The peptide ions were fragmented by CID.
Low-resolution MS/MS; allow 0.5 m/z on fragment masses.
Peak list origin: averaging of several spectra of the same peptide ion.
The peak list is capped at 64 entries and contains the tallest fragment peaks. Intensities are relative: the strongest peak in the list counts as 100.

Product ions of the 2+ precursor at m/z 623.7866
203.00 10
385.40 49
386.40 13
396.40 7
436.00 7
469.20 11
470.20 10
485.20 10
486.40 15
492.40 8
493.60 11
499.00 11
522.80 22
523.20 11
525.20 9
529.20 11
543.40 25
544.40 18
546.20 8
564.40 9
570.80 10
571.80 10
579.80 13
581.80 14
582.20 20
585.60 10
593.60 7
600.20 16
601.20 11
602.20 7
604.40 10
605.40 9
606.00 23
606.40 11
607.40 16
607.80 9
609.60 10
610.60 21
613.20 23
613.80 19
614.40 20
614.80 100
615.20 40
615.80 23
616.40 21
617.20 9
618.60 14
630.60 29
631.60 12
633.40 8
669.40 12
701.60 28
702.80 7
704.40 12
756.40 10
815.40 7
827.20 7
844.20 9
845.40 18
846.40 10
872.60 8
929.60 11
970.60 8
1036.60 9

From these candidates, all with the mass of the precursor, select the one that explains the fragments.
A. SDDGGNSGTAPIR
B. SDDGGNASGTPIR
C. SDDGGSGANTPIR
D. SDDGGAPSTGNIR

Option B.

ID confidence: 99%
Identified fragments:
- 385.40: y3
- 386.40: y3 isotope
- 486.40: y4
- 543.40: y5
- 546.20: b6
- 614.80: p-H2O++
- 630.60: y6
- 631.60: y6 isotope
- 701.60: y7
- 704.40: b8
- 845.40: b10-NH3
- 846.40: b10-NH3 isotope
- 872.60: y9
- 929.60: y10